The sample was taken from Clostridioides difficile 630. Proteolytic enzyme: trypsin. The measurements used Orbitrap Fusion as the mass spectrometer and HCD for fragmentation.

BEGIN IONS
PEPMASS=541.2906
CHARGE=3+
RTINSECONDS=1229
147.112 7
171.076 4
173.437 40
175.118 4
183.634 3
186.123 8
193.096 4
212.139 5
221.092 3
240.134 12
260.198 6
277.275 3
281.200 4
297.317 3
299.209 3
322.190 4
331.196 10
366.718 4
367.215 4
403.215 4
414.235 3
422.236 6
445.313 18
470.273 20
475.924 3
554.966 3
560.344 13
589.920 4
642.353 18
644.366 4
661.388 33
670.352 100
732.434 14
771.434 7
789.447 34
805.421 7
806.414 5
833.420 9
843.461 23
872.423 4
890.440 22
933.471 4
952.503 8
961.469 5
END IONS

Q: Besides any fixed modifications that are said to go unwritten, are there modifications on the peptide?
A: No, there is none to report.

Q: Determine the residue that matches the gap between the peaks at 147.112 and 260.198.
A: It works out to 113.086, which fits leucine or isoleucine (L/I) (residue mass 113.084).

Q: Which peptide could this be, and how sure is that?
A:
  VRVDAEYGATDGKLK | 99%

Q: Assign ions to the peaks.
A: 147.112 -> y1; 260.198 -> y2; 445.313 -> y4; 560.344 -> y5; 661.388 -> y6; 331.196 -> y6^2; 732.434 -> y7; 366.718 -> y7^2; 789.447 -> y8; 952.503 -> y9; 470.273 -> b4; 670.352 -> b6; 833.420 -> b7; 890.440 -> b8; 961.469 -> b9; 644.366 -> y6-17; 322.190 -> y6-18^2; 771.434 -> y8-18; 872.423 -> b8-18; 642.353 -> a6; 805.421 -> a7; 186.123 -> internal-GK; 193.096 -> internal-YG-28; 221.092 -> internal-YG; 299.209 -> internal-GKL; 414.235 -> internal-DGKL

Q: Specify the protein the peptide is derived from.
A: Rubrerythrin (CD630_15240, Q18C45), residues 126 to 140 (other genes whose proteins hold it: 1).